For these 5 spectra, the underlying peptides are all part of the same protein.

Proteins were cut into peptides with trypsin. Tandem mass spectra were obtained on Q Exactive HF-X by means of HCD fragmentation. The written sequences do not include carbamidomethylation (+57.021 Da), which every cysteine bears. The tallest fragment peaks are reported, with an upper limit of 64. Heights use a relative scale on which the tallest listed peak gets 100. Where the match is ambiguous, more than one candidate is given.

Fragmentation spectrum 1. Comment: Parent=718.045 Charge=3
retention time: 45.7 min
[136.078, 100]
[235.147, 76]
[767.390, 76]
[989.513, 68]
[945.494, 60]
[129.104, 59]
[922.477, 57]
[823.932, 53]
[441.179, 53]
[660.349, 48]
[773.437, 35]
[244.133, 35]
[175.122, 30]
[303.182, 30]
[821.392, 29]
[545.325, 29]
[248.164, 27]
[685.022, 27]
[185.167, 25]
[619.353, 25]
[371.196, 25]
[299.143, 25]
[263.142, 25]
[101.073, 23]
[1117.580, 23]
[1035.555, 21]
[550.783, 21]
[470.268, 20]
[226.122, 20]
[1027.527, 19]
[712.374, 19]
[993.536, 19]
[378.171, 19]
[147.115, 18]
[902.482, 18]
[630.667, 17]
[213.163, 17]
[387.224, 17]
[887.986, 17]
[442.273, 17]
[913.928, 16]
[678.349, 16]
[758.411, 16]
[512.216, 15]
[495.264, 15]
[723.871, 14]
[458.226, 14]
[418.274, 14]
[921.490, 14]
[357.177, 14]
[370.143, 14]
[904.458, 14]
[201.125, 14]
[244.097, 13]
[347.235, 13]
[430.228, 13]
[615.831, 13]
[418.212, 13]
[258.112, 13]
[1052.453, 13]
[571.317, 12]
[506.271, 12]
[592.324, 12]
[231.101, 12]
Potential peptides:
#1 VYDKISSEIQSEIDQNRK (prob. 99%)
Peaks accounted for: 101.073 (Q immonium), 129.104 (y1-H2O), 136.078 (Y immonium), 147.115 (y1), 201.125 (internal IS), 235.147 (a2), 244.097 (internal DQ), 244.133 (internal DK), 263.142 (b2), 371.196 (internal EIQ), 378.171 (b3), 387.224 (y6^2), 495.264 (y8^2), 506.271 (b4), 545.325 (y4), 550.783 (y9-NH3^2), 592.324 (y15^3), 615.831 (y10^2), 619.353 (b5), 630.667 (y16^3), 660.349 (y5), 685.022 (y17^3), 712.374 (precursor-NH3^3), 723.871 (y12^2), 767.390 (y13^2), 773.437 (y6), 823.932 (y14^2), 887.986 (y15^2), 902.482 (y7), 904.458 (b8-H2O), 945.494 (y16^2), 989.513 (y8), 1035.555 (b9), 1117.580 (y9)

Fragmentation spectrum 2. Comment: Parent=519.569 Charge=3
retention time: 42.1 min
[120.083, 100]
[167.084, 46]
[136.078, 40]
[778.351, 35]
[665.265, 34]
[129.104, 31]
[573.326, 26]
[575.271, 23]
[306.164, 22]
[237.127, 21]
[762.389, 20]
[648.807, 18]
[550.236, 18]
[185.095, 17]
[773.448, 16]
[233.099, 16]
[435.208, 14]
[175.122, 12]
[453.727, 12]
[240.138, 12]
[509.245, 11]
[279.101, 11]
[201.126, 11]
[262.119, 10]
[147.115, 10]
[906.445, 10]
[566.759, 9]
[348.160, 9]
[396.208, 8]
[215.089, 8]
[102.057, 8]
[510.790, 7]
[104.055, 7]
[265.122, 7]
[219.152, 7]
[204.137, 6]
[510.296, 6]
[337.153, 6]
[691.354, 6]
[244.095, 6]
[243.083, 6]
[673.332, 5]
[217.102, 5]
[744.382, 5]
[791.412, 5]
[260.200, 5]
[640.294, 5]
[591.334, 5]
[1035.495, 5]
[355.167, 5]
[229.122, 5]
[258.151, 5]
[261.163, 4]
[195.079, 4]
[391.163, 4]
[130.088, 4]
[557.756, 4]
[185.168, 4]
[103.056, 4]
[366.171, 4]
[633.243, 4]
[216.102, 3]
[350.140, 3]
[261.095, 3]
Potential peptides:
#1 EMFNEKLDDEMR (prob. 99%)
Peaks accounted for: 102.057 (a1), 104.055 (M immonium), 120.083 (F immonium), 175.122 (y1), 201.126 (internal LD-CO), 216.102 (internal NE-CO), 229.122 (internal LD), 233.099 (a2), 240.138 (internal EK-H2O), 243.083 (b2-H2O), 244.095 (internal NE), 258.151 (internal EK), 261.095 (b2), 306.164 (y2), 435.208 (y3), 453.727 (y7^2), 509.245 (y8-H2O^2), 550.236 (y4), 566.759 (y9-NH3^2), 575.271 (y9^2), 633.243 (b5-H2O), 640.294 (y10-NH3^2), 648.807 (y10^2), 665.265 (y5), 778.351 (y6), 906.445 (y7), 1035.495 (y8)

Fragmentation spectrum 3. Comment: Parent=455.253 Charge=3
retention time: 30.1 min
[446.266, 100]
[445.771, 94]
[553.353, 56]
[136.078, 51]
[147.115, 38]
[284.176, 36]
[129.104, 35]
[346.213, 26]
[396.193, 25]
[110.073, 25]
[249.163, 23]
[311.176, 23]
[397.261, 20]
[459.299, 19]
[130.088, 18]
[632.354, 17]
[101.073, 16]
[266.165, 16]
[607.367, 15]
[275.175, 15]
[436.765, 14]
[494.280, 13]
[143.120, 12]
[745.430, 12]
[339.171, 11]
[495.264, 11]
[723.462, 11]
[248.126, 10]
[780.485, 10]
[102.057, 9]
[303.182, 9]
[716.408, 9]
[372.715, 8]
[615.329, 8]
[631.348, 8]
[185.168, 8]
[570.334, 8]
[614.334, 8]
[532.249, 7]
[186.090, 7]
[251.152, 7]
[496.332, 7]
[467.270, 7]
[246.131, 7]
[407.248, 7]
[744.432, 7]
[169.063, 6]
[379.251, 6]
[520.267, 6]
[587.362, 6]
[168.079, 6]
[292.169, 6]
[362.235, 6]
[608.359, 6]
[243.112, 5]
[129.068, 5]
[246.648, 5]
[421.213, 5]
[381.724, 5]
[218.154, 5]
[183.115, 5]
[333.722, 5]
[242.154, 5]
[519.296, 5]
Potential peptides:
#1 YKEVQEQLAGAK (prob. 99%)
Peaks accounted for: 101.073 (Q immonium), 102.057 (E immonium), 129.104 (y1-H2O), 130.088 (y1-NH3), 136.078 (Y immonium), 147.115 (y1), 218.154 (y2), 242.154 (internal LAG), 275.175 (y3), 292.169 (b2), 346.213 (y4), 421.213 (b3), 459.299 (y5), 570.334 (y6-NH3), 587.362 (y6), 716.408 (y7)
Looks chimeric with: QGGLGVIHK, 2+, precursor 454.77. Ions: 186.090 (b2), 243.112 (b3), 284.176 (y2), 397.261 (y3), 496.332 (y4), 553.353 (y5), 723.462 (y7), 780.485 (y8)

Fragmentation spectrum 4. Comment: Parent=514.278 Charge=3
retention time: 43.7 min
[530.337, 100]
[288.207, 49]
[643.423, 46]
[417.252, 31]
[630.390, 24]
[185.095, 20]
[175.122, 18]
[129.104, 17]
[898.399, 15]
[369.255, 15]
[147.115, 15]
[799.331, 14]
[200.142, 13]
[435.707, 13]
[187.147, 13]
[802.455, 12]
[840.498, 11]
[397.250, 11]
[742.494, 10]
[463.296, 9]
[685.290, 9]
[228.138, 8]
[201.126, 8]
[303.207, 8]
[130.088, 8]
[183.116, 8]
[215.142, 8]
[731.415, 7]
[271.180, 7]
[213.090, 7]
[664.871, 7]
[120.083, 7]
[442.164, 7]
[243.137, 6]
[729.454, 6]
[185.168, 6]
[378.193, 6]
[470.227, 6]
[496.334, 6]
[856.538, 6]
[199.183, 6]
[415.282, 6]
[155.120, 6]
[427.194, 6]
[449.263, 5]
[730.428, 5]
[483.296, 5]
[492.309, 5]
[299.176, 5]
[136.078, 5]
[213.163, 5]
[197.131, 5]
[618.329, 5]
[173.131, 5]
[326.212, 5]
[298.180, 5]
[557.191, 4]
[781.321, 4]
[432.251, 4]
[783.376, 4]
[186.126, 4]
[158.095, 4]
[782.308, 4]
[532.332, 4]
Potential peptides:
#1 DPNDDKNVIIEIR (prob. 99%)
Peaks accounted for: 158.095 (y1-NH3), 175.122 (y1), 185.095 (a2), 185.168 (internal VI-CO), 213.090 (b2), 213.163 (internal VI), 215.142 (internal IE-CO), 243.137 (internal IE), 271.180 (y2-NH3), 288.207 (y2), 417.252 (y3), 442.164 (b4), 530.337 (y4), 557.191 (b5), 643.423 (y5), 664.871 (y11^2), 685.290 (b6), 742.494 (y6), 781.321 (b7-H2O), 782.308 (b7-NH3), 799.331 (b7), 856.538 (y7), 898.399 (b8)

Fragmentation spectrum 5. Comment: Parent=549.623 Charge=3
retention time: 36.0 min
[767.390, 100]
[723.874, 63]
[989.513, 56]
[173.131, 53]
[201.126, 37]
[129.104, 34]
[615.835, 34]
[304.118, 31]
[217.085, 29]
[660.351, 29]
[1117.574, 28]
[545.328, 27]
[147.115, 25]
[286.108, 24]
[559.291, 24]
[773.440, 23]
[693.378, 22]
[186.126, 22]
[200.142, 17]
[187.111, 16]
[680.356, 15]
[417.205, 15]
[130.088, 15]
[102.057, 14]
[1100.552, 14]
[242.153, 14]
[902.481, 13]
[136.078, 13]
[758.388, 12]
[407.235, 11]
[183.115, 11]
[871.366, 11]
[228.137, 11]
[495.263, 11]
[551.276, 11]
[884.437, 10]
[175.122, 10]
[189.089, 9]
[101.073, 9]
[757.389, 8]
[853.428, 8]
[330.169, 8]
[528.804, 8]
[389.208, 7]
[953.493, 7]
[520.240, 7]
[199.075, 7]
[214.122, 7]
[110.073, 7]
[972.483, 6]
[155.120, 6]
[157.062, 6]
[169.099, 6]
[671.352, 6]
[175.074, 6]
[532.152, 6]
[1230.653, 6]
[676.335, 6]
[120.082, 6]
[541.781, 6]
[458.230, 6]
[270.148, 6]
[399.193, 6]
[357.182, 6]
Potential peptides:
#1 ISSEIQSEIDQNRK (prob. 99%)
Peaks accounted for: 101.073 (Q immonium), 102.057 (E immonium), 129.104 (y1-H2O), 130.088 (y1-NH3), 147.115 (y1), 157.062 (internal SS-H2O), 173.131 (a2), 175.074 (internal SS), 183.115 (b2-H2O), 189.089 (internal SE-CO), 199.075 (internal SE-H2O), 201.126 (b2), 217.085 (internal SE), 242.153 (internal IQ), 270.148 (b3-H2O), 286.108 (internal SSE-H2O), 304.118 (internal SSE), 330.169 (internal SEI), 357.182 (internal IDQ), 389.208 (a4), 399.193 (b4-H2O), 417.205 (b4), 458.230 (internal SEIQ), 495.263 (y8^2), 545.328 (y4), 559.291 (y9^2), 615.835 (y10^2), 660.351 (y5), 671.352 (y11-H2O^2), 680.356 (y11^2), 723.874 (y12^2), 758.388 (y13-H2O^2), 767.390 (y13^2), 773.440 (y6), 902.481 (y7), 972.483 (y8-NH3), 989.513 (y8), 1100.552 (y9-NH3), 1117.574 (y9), 1230.653 (y10)

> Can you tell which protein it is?
Peptide chain release factor 1 (prfA, A0A1D2KDG6, Brochothrix thermosphacta).

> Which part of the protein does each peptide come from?
YKEVQEQLAGAK (51-62), EMFNEKLDDEMR (63-74), DPNDDKNVIIEIR (103-115), VYDKISSEIQSEIDQNRK (276-293), ISSEIQSEIDQNRK (280-293).

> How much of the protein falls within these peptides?
Coverage by residue: 55 of 356 (15%).